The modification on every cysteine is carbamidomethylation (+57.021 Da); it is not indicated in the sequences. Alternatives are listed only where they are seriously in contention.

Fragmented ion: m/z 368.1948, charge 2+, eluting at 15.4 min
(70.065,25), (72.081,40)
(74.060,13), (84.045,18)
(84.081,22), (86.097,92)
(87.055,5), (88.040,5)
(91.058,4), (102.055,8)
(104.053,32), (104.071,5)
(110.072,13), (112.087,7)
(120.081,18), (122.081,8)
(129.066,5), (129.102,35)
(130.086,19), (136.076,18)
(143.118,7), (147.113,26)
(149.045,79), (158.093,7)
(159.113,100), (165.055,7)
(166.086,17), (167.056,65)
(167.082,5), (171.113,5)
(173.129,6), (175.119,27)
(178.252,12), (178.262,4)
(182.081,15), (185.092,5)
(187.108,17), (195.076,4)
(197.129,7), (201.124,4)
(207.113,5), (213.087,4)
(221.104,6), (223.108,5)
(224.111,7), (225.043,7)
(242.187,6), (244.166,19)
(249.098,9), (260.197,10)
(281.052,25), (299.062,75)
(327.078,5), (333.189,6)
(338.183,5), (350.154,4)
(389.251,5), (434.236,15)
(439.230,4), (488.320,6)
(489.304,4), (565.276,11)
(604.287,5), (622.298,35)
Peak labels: 175.119 -> y1 +R, 333.189 -> y3 +TG, 434.236 -> y4 +T, 565.276 -> y5 +M, 622.298 -> y6 +G, 171.113 -> b2 +LG, 158.093 -> y1-17, 604.287 -> y6-18, 143.118 -> a2, 74.060 -> imm T, 86.097 -> imm L/I, 104.053 -> imm M, 112.087 -> imm R-17
Top candidate: LGMTTGR (confident)
Elemental formula: C29H54N10O10S
Calculated monoisotopic mass: 734.3745 Da
Explained intensity: 24%
Backbone bonds with an ion: 5 of 6
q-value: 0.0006
Protein match: Bromodomain-containing protein 7 (BRD7, Q9NPI1)
Protein's organism: Homo sapiens
Order taken from the database: T5-G6

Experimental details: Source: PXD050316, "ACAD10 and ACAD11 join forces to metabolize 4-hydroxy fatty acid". The sample is from Homo sapiens. HA/SBP-tagged ACAD10 affinity-purified from HepG2 lysate with anti-HA or streptavidin beads; S-Trap digestion with trypsin/LysC; nano-LC reversed-phase C18 gradient; Orbitrap Fusion Lumos DDA with HCD, Orbitrap MS1/MS2; Proteome Discoverer Sequest search. Peptides were produced with trypsin as the protease. Which instrument and fragmentation? Orbitrap Fusion Lumos and HCD.